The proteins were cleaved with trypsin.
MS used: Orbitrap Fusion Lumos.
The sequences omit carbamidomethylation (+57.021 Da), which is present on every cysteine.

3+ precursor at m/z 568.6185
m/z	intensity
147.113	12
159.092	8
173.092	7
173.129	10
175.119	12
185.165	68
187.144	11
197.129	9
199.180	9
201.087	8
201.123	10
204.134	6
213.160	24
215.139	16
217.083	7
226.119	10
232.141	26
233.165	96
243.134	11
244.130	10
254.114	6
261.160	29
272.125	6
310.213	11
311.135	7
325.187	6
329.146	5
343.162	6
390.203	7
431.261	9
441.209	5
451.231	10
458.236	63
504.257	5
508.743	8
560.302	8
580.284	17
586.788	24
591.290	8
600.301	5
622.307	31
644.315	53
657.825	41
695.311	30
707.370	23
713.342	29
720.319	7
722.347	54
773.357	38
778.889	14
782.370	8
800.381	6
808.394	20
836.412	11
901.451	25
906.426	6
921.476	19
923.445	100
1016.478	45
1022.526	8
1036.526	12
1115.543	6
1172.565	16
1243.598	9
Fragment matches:
* 175.12 = y1 +R
* 232.14 = y2 +G
* 458.24 = y4 +PE
* 644.32 = y5 +W
* 773.36 = y6 +E
* 901.45 = y7 +K
* 451.23 = y7 2+
* 1016.48 = y8 +N(deam)
* 508.74 = y8 2+
* 1115.54 = y9 +V
* 1172.57 = y10 +G
* 586.79 = y10 2+
* 1243.60 = y11 +A
* 622.31 = y11 2+
* 657.83 = y12 2+ +A
* 722.35 = y13 2+ +E
* 778.89 = y14 2+ +L
* 261.16 = b2 +FL
* 390.20 = b3 +E
* 441.21 = y4-NH3
* 713.34 = y13-H2O 2+
* 233.17 = a2
* 173.09 = EA-CO internal
* 201.09 = EA internal
* 215.14 = LE-CO internal
* 243.13 = LE internal
* 244.13 = N(deam)K internal
* 254.11 = EAA-H2O internal
* 272.13 = EAA internal
* 329.15 = EAAG internal
* 343.16 = AGVN(deam) internal
* 159.09 = immonium W
Ranked matches: {"FLEAAGVN(deam)KEWPEGR": "99%"}
Mods: deamidation on N8
Monoisotopic mass: 1702.8315 Da
Mass error: +1.3 ppm
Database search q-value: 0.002
Measured neutral mass: 1702.834 Da